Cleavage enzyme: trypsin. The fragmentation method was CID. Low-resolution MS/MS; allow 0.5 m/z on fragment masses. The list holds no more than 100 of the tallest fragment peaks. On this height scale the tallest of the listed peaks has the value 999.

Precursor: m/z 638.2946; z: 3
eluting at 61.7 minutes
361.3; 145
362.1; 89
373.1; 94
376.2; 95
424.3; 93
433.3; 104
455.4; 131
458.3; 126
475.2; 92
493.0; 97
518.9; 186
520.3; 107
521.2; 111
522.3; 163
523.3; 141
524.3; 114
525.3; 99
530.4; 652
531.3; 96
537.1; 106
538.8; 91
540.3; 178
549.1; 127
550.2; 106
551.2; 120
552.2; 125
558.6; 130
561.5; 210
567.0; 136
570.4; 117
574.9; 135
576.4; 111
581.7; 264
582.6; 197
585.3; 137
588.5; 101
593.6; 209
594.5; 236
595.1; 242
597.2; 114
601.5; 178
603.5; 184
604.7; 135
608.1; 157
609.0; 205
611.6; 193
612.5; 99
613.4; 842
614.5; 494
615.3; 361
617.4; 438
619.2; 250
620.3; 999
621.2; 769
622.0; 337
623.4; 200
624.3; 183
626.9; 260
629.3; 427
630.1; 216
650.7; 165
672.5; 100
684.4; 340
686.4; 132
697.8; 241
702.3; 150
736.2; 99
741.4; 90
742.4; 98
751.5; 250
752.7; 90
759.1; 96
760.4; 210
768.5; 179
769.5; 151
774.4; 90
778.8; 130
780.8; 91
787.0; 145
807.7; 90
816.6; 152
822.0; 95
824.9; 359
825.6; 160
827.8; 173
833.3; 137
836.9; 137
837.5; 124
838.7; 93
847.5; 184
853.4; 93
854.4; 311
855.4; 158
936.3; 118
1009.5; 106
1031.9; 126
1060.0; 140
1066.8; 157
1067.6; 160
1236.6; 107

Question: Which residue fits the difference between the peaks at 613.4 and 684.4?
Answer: Observed difference: 71.0. Matching residue: alanine (A). Residue mass: 71.0.

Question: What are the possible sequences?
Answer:
1. TYLDTM(ox)LPDYAGYM(ox)VK | 0.99

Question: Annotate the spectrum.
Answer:
475.2	b4-H2O
530.4	y9(2+)
613.4	y5
684.4	y6
741.4	b6
768.5	y13(2+)
824.9	y14(2+)
847.5	y7
854.4	b7
855.4	b7 13C

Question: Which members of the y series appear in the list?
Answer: y5, y6, y7, y9, y13 and y14.

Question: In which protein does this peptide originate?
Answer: Oligopeptide transport system substrate-binding protein (SAMN02745229_00303, A0A1M5QH46, Butyrivibrio fibrisolvens), residues 723 to 738.